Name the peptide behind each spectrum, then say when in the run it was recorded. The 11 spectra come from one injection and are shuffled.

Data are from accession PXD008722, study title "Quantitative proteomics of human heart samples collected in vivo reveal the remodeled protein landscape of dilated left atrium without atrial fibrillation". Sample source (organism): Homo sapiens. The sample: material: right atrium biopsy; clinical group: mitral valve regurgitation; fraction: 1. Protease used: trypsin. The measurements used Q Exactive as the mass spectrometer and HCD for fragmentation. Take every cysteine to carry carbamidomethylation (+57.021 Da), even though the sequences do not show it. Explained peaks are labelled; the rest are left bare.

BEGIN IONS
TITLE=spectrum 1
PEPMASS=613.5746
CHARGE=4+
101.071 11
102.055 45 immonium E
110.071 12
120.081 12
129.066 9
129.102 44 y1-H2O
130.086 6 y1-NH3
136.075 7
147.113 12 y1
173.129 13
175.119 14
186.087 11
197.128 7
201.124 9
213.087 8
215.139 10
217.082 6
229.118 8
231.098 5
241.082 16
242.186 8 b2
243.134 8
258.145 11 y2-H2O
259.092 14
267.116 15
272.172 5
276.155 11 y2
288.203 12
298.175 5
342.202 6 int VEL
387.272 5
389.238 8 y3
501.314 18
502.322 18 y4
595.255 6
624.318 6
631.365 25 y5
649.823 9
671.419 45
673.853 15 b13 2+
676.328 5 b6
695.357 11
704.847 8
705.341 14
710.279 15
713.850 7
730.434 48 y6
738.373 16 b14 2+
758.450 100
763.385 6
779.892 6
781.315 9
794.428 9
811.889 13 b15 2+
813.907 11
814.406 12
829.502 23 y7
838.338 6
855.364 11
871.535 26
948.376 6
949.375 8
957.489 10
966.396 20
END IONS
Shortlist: {"LKATM(ox)DAGKLVSDEM(ox)VVELIEK": "near certain, 99%"}
tR = 49.9 min

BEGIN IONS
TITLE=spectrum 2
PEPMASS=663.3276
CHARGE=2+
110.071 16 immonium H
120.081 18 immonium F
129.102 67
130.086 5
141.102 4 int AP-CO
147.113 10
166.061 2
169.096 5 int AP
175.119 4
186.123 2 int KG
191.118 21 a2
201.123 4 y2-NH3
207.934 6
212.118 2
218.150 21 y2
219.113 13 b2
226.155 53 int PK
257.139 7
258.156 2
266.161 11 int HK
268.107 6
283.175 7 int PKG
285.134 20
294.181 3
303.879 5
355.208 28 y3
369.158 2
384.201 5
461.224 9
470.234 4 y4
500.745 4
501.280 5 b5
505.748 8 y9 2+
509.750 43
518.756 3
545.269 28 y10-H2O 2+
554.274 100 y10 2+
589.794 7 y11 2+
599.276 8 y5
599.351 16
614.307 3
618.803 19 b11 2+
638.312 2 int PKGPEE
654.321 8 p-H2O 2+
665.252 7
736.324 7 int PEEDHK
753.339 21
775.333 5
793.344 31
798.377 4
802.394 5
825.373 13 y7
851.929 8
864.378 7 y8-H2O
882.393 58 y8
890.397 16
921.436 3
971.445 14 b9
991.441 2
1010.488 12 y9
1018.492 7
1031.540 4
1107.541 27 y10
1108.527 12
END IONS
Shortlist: {"FAPKGPEEDHKA": "near certain, 99%"}
tR = 10.3 min

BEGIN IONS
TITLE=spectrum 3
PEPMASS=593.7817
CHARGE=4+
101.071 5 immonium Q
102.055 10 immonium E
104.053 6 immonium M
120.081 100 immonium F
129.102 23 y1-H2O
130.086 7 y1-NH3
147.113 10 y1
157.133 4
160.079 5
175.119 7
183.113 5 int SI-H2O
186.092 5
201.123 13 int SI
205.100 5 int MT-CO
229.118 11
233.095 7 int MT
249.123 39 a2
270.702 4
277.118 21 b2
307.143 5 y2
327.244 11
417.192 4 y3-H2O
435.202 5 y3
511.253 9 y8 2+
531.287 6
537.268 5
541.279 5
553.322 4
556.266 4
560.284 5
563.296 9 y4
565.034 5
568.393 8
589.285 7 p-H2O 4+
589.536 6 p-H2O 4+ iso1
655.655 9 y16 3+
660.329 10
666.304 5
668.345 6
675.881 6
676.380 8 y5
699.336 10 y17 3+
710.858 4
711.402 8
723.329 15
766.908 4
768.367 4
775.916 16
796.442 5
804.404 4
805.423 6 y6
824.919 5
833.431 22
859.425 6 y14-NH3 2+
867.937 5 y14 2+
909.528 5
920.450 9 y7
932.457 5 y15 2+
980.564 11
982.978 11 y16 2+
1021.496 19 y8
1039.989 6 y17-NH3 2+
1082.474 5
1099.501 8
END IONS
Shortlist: {"FEMTEQEKQSITDELKQCK": "near certain, 99%"}
tR = 39.6 min

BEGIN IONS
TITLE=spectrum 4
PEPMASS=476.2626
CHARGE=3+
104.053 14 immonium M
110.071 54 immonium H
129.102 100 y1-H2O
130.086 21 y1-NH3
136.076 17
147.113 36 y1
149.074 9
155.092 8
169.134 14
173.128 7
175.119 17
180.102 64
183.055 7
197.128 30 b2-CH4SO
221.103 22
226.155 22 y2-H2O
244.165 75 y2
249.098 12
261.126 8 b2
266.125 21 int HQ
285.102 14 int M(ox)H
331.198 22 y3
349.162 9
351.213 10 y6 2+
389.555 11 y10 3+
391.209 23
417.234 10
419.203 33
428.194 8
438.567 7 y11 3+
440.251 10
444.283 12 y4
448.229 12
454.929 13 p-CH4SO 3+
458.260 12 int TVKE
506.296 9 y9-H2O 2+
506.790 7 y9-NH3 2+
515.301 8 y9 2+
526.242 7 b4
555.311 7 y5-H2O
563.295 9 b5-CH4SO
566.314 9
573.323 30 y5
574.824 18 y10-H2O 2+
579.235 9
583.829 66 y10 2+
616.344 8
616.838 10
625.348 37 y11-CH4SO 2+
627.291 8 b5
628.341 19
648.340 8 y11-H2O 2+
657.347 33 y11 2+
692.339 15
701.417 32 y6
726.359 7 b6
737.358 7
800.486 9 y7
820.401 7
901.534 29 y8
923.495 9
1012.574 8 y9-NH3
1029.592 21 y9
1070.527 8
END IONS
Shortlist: {"IM(ox)HQTVKELSPK": "near certain, 99%"}
tR = 13.1 min

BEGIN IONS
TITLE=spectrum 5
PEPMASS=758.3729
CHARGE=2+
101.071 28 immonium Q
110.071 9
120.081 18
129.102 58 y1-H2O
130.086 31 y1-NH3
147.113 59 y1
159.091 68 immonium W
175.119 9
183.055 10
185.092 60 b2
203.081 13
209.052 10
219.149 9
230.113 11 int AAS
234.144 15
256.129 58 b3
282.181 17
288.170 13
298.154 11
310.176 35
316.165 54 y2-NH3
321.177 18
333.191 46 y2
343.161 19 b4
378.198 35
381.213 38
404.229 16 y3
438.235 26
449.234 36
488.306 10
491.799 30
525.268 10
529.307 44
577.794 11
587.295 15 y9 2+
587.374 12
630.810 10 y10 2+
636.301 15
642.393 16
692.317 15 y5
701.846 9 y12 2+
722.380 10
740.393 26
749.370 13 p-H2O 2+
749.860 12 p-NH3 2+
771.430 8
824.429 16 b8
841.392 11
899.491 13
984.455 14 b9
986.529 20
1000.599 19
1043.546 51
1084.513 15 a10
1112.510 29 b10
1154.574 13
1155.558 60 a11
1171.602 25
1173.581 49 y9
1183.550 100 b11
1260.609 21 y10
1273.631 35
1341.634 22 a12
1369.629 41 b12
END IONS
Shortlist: {"(ac)-AAASPLRDCQAWK": "near certain, 99%"}
tR = 37.1 min

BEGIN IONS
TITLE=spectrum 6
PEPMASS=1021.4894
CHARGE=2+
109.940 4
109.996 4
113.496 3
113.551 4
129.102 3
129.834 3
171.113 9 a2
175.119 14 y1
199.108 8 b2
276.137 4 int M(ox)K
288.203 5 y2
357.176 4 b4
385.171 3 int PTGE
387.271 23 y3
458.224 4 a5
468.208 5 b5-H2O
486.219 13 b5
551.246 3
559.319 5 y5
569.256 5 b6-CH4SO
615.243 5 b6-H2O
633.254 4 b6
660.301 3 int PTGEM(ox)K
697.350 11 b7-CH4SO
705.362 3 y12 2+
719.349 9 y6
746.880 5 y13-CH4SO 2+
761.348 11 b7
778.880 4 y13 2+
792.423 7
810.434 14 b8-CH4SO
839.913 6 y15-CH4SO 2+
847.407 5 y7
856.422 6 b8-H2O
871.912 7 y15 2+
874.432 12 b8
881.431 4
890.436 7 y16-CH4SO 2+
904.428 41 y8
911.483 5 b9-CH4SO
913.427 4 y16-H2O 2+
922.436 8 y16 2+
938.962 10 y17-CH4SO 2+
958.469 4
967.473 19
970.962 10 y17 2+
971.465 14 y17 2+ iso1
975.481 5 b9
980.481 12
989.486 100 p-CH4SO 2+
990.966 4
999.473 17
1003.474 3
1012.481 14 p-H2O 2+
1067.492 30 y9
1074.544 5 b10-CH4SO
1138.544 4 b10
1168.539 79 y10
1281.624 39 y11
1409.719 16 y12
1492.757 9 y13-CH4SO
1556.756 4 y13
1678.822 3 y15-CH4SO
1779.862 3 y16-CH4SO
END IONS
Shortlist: {"TPTGEM(ox)KITYGQCGDVLR": "near certain, 99%"}
tR = 29.4 min

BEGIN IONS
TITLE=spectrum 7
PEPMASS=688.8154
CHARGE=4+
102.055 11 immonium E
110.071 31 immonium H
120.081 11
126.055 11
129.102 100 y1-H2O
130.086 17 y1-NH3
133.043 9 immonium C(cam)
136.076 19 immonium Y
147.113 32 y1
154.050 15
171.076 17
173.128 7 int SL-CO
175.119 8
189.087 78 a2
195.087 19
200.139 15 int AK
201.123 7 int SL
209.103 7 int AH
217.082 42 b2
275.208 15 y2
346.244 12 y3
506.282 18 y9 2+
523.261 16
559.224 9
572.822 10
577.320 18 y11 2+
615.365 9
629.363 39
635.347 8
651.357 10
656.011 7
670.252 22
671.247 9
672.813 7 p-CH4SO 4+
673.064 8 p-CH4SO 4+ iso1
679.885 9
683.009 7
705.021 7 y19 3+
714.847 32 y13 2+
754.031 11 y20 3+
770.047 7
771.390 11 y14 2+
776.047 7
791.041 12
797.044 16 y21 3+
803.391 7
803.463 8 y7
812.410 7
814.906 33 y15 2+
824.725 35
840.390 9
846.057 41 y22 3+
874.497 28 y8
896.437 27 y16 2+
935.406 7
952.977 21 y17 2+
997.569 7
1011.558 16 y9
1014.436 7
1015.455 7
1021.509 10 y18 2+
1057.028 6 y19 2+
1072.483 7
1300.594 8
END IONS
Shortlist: {"SEM(ox)EM(ox)AHLYSLCDAAHAQTEVAKK": "near certain, 99%"}
tR = 30.1 min

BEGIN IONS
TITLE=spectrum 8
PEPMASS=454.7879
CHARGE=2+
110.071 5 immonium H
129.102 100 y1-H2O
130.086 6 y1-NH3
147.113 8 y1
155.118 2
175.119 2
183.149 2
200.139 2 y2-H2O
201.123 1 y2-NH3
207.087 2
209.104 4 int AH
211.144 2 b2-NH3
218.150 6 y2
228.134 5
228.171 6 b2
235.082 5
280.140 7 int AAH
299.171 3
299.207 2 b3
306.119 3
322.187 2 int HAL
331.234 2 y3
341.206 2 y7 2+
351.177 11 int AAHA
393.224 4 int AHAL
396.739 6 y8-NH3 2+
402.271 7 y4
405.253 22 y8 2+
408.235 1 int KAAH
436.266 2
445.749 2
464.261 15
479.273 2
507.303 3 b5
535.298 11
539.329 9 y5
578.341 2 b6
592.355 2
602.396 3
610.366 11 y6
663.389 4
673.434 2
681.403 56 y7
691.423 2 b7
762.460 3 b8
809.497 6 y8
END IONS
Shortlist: {"VKAAHALAK": "near certain, 99%"}
tR = 6.1 min

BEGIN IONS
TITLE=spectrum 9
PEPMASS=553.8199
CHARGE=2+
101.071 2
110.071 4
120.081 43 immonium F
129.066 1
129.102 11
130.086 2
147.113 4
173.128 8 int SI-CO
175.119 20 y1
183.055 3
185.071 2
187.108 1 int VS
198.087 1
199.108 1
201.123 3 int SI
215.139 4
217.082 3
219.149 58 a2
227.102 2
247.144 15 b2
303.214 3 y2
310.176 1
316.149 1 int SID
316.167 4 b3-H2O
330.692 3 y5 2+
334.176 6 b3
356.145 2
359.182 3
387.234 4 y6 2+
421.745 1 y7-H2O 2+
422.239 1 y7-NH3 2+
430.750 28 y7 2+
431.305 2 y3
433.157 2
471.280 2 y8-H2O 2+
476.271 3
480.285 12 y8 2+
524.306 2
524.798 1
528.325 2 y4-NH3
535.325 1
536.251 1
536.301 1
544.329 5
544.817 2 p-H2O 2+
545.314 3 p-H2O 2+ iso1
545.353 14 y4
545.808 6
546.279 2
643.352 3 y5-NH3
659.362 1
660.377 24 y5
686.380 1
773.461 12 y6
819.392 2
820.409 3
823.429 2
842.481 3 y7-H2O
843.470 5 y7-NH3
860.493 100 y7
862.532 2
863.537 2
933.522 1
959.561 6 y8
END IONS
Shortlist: {"FVSIDNKKR": "near certain, 99%"}
tR = 10.7 min

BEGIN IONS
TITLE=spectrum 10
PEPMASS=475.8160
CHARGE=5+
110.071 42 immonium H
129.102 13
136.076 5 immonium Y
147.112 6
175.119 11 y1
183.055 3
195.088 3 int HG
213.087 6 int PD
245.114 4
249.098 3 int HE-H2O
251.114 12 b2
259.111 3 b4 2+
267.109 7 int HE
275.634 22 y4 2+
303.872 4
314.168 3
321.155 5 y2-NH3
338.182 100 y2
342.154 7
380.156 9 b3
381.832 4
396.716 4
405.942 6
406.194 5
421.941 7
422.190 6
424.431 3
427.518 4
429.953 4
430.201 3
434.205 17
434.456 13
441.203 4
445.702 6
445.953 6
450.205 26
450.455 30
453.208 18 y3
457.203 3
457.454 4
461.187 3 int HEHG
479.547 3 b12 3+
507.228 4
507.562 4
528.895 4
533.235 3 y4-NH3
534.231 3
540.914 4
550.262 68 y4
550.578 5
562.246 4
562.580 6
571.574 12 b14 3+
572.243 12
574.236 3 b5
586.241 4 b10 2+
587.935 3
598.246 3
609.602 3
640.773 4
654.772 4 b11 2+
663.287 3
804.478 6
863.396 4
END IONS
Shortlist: {"(ac)-AHEHGHEHGHHKM(ox)ELPDYR": "near certain, 99%"}
tR = 9.4 min

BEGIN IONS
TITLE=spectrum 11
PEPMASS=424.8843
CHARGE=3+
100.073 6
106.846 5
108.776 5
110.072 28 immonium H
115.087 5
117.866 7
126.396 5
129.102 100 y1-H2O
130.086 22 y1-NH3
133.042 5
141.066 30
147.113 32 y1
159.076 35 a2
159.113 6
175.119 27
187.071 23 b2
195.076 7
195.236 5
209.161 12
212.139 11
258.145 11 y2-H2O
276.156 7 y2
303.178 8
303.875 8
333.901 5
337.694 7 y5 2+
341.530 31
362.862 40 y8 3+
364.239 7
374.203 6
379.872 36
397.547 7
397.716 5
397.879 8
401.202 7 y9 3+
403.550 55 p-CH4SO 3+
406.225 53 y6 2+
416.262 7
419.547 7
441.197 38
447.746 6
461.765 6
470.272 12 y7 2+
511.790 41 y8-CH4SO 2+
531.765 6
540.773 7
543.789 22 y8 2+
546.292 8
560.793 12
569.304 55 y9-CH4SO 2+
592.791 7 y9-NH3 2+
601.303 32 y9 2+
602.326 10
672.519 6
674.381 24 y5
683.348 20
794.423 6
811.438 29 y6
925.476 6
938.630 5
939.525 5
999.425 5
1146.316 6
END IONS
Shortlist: {"ADM(ox)KHLREEK": "near certain, 99%"}
tR = 3.4 min